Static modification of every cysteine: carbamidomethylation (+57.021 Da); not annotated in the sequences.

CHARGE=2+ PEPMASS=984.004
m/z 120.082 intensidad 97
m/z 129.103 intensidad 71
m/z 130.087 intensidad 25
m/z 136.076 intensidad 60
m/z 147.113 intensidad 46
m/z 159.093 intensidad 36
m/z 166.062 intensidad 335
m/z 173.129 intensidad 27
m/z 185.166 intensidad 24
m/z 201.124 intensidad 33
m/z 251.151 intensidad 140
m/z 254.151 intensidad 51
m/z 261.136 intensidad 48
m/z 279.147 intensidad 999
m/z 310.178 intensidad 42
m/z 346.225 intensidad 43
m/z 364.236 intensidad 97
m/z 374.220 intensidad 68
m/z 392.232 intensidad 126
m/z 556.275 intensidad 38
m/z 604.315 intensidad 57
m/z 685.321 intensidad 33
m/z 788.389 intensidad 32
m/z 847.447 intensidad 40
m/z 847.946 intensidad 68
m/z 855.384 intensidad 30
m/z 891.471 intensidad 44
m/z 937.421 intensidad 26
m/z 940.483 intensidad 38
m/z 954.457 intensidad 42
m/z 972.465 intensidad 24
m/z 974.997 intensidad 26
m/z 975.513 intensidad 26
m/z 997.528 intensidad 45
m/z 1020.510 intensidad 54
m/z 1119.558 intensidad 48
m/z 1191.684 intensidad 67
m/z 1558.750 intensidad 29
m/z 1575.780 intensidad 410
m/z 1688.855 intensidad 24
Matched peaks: 147.113 [y1 +K], 310.178 [y2 +Y], 604.315 [y4 +FF], 891.471 [y7 +STV], 1020.510 [y8 +E], 1575.780 [y14], 788.389 [y14++], 1688.855 [y15 +I], 166.062 [b1 +[Formyl]-H], 279.147 [b2 +L], 392.232 [b3 +I], 129.103 [y1-H2O], 130.087 [y1-NH3], 1558.750 [y14-NH3], 261.136 [b2-H2O], 374.220 [b3-H2O], 251.151 [a2], 364.236 [a3], 974.997 [precursor-H2O++], 173.129 [int(TV-CO)], 201.124 [int(TV)], 556.275 [int(PSSNAV)], 120.082 [imm F], 136.076 [imm Y]
Potential peptides:
1. [Formyl]-HLIPSSNAVESTVFFYK	fairly confident, 90%
Modifications: formylation on the N-terminus | Molecular formula: C92H135N21O27 | Monoisotopic mass: 1965.9836 Da | Intensity explained: 82% | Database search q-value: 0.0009 | Measured neutral mass: 1965.993 Da | Order not fixed by the main ion series: P4-V9, S11-V13

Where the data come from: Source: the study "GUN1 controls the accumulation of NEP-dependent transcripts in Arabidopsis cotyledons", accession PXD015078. Taxonomy: Arabidopsis thaliana. The protease here was trypsin. Tandem mass spectra were obtained on Q Exactive.